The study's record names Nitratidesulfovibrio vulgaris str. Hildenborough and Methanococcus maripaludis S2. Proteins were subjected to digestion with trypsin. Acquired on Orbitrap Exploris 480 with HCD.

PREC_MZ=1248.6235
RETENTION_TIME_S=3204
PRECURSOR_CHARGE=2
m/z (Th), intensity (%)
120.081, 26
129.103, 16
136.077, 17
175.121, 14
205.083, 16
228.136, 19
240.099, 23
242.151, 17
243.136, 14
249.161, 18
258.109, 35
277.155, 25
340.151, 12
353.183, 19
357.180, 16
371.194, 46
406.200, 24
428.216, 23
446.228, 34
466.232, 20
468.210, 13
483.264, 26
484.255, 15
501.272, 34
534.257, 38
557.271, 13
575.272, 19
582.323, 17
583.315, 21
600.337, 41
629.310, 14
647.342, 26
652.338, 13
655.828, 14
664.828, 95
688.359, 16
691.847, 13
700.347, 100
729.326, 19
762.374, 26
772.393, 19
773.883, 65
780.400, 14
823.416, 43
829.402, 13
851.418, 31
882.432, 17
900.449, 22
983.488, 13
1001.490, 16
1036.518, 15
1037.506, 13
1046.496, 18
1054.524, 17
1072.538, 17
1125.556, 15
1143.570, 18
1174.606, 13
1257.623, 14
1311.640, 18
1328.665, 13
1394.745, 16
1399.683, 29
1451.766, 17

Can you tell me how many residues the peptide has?
25 residues in total.

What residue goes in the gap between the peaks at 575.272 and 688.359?
Peak-to-peak difference 113.087; matches leucine or isoleucine (L/I), residue mass 113.084.

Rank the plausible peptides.
QVTTAVGDGATAANAAFVYLEQLDA (prob. 99%)

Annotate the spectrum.
120.081 = Imm-F, 136.077 = Imm-Y, 205.083 = y2, 228.136 = b2, 353.183 = int(LEQ-18), 357.180 = int(QLD), 371.194 = int(LEQ), 406.200 = int(YLE), 428.216 = y4-18, 446.228 = y4, 483.264 = b5-18, 501.272 = b5, 534.257 = int(YLEQ), 557.271 = y5-18, 575.272 = y5, 582.323 = b6-18, 583.315 = b6-17, 600.337 = b6, 688.359 = y6, 772.393 = b8, 829.402 = b9, 851.418 = y7, 882.432 = b10-18, 900.449 = b10, 983.488 = b11-18, 1001.490 = b11, 1054.524 = b12-18, 1072.538 = b12, 1125.556 = b13-18, 1143.570 = b13, 1257.623 = b14, 1311.640 = b15-17, 1328.665 = b15, 1399.683 = b16

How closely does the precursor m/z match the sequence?
Calculated m/z: 1248.6163; error: +5.8 ppm.

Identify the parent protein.
Thioredoxin-disulfide reductase (trxB-2, Q72B02, Nitratidesulfovibrio vulgaris), residues 283 to 307.